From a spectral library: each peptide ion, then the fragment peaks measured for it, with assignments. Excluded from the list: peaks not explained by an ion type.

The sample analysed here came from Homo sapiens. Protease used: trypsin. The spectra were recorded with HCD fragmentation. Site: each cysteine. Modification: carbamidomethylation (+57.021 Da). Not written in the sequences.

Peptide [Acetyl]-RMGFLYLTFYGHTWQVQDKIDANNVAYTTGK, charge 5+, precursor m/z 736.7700
mz 110.072 abund 8 <imm. H>
mz 120.082 abund 11 <imm. F>
mz 129.103 abund 10 <y1-H2O>
mz 136.076 abund 43 <imm. Y>
mz 186.124 abund 5 <y2-H2O>
mz 204.135 abund 11 <y2>
mz 305.183 abund 16 <y3>
mz 406.232 abund 20 <y4>
mz 569.295 abund 30 <y5>
mz 629.325 abund 10 <b5-H2O>
mz 640.333 abund 100 <y6>
mz 739.401 abund 9 <y7>
mz 792.389 abund 12 <b6-H2O>
mz 837.077 abund 4 <y22+++>
mz 853.447 abund 5 <y8>
mz 886.100 abund 5 <y23+++>
mz 886.433 abund 9 <y23+++ isotope>
mz 905.468 abund 6 <b7-H2O>
mz 908.447 abund 5 <b14++>
mz 919.785 abund 11 <y24+++>
mz 923.483 abund 4 <b7>
mz 943.135 abund 11 <b23+++>
mz 957.480 abund 4 <y25+++>
mz 963.466 abund 8 <b15-H2O++>
mz 967.488 abund 5 <y9>
mz 1021.492 abund 6 <y10-NH3>
mz 1077.040 abund 6 <b17-H2O++>
mz 1077.528 abund 6 <b17-NH3++>
mz 1134.547 abund 5 <b18-H2O++>
mz 1153.555 abund 8 <y11>
Confidence: probable, 95%

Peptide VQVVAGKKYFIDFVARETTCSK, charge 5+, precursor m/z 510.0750
mz 186.122 abund 22 <int(GK)>
mz 199.143 abund 14 <int(VV)>
mz 200.138 abund 27 <a2>
mz 210.122 abund 13 <b2-H2O>
mz 211.106 abund 17 <b2-NH3>
mz 228.132 abund 69 <b2>
mz 234.143 abund 31 <y2>
mz 235.106 abund 20 <int(DF-CO)>
mz 257.158 abund 6 <int(AGK)>
mz 263.100 abund 6 <int(DF)>
mz 310.175 abund 17 <b3-NH3>
mz 327.201 abund 26 <b3>
mz 394.174 abund 14 <y3>
mz 476.728 abund 51 <y8++>
mz 526.260 abund 75 <y9++>
mz 596.268 abund 7 <y5>
mz 599.794 abund 74 <y10++>
mz 622.314 abund 6 <y15+++>
mz 657.307 abund 100 <y11++>
mz 684.016 abund 12 <y17+++>
mz 707.695 abund 43 <y18+++>
mz 713.852 abund 36 <y12++>
mz 740.716 abund 18 <y19+++>
mz 787.386 abund 37 <y13++>
mz 868.916 abund 43 <y14++>
mz 932.964 abund 15 <y15++>
mz 933.462 abund 20 <y15++ isotope>
mz 935.431 abund 7 <y8-NH3>
mz 952.444 abund 15 <y8>
Confidence: secure, 99%

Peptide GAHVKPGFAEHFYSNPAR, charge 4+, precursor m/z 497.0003
mz 172.108 abund 8 <y3++>
mz 175.119 abund 23 <y1>
mz 209.140 abund 11 <int(HV-CO)>
mz 212.103 abund 9 <int(NP)>
mz 237.134 abund 14 <int(HV)>
mz 246.156 abund 9 <y2>
mz 248.115 abund 13 <b3-H2O>
mz 266.125 abund 36 <b3>
mz 326.181 abund 14 <y3-NH3>
mz 343.209 abund 47 <y3>
mz 365.193 abund 19 <b4>
mz 377.861 abund 12 <b11+++>
mz 426.885 abund 7 <b12+++>
mz 457.254 abund 27 <y4>
mz 488.756 abund 8 <b10-H2O++>
mz 544.284 abund 100 <y5>
mz 566.290 abund 46 <b11++>
mz 698.327 abund 8 <y12++>
mz 707.347 abund 70 <y6>
mz 746.855 abund 13 <y13++>
mz 747.356 abund 15 <y13++ isotope>
mz 854.415 abund 24 <y7>
mz 994.519 abund 16 <b10>
Confidence: secure, 99%

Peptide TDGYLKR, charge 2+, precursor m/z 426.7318
mz 136.076 abund 10 <imm. Y>
mz 145.060 abund 2 <int(DG-CO)>
mz 173.056 abund 3 <int(DG)>
mz 175.119 abund 25 <y1>
mz 189.087 abund 20 <a2>
mz 193.097 abund 10 <int(GY-CO)>
mz 199.071 abund 2 <b2-H2O>
mz 217.082 abund 26 <b2>
mz 221.092 abund 3 <int(GY)>
mz 242.186 abund 2 <int(LK)>
mz 256.093 abund 4 <b3-H2O>
mz 274.103 abund 10 <b3>
mz 286.187 abund 3 <y2-NH3>
mz 290.185 abund 4 <y4++>
mz 303.214 abund 15 <y2>
mz 318.695 abund 44 <y5++>
mz 336.118 abund 2 <int(DGY)>
mz 367.203 abund 6 <y6-H2O++>
mz 376.208 abund 25 <y6++>
mz 399.271 abund 3 <y3-NH3>
mz 409.171 abund 5 <a4>
mz 416.298 abund 41 <y3>
mz 417.726 abund 23 <p-H2O++>
mz 419.156 abund 2 <b4-H2O>
mz 437.168 abund 2 <b4>
mz 579.361 abund 17 <y4>
mz 619.356 abund 5 <y5-NH3>
mz 636.382 abund 100 <y5>
mz 733.397 abund 5 <y6-H2O>
mz 751.409 abund 34 <y6>
Confidence: secure, 99%

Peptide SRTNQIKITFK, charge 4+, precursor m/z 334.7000
mz 120.081 abund 36 <imm. F>
mz 129.102 abund 100 <y1-H2O>
mz 130.086 abund 30 <y1-NH3>
mz 147.113 abund 39 <y1>
mz 227.114 abund 28 <b2-NH3>
mz 244.141 abund 24 <b2>
mz 294.181 abund 38 <y2>
mz 310.195 abund 11 <y5-NH3++>
mz 317.191 abund 9 <a3>
mz 318.707 abund 9 <y5++>
mz 327.177 abund 4 <b3-H2O>
mz 345.189 abund 15 <b3>
mz 372.199 abund 4 <int(RTN)>
mz 375.250 abund 5 <y6++>
mz 395.229 abund 43 <y3>
mz 430.273 abund 4 <y7-H2O++>
mz 459.230 abund 20 <b4>
mz 490.301 abund 5 <y4-H2O>
mz 508.311 abund 37 <y4>
mz 570.264 abund 14 <b5-NH3>
mz 636.409 abund 15 <y5>
mz 683.345 abund 11 <b6-NH3>
mz 700.373 abund 8 <b6>
Confidence: secure, 99%

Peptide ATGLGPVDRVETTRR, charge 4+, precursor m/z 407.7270
mz 102.056 abund 6 <imm. E>
mz 112.087 abund 6 <imm. R-NH3>
mz 131.082 abund 8 <int(TG-CO)>
mz 141.066 abund 5 <int(TG-H2O)>
mz 143.118 abund 87 <int(GL-CO)>
mz 145.097 abund 47 <a2>
mz 155.082 abund 27 <b2-H2O>
mz 157.109 abund 5 <y1-H2O>
mz 159.077 abund 10 <int(TG)>
mz 171.113 abund 19 <int(GL)>
mz 173.092 abund 26 <b2>
mz 175.119 abund 67 <y1>
mz 212.103 abund 10 <b3-H2O>
mz 267.162 abund 16 <y4++>
mz 306.513 abund 8 <y7+++>
mz 381.219 abund 7 <y6++>
mz 410.230 abund 45 <y10+++>
mz 429.238 abund 100 <y11+++>
mz 450.756 abund 8 <y7-NH3++>
mz 459.267 abund 13 <y7++>
mz 466.932 abund 17 <y12+++>
mz 485.939 abund 19 <y13+++>
mz 508.270 abund 11 <y8-NH3++>
mz 557.803 abund 16 <y9-NH3++>
mz 566.314 abund 11 <y9++>
mz 605.838 abund 7 <y10-H2O++>
mz 606.333 abund 9 <y10-NH3++>
mz 634.346 abund 25 <y11-H2O++>
mz 634.842 abund 41 <y11-NH3++>
mz 643.352 abund 38 <y11++>
Confidence: secure, 99%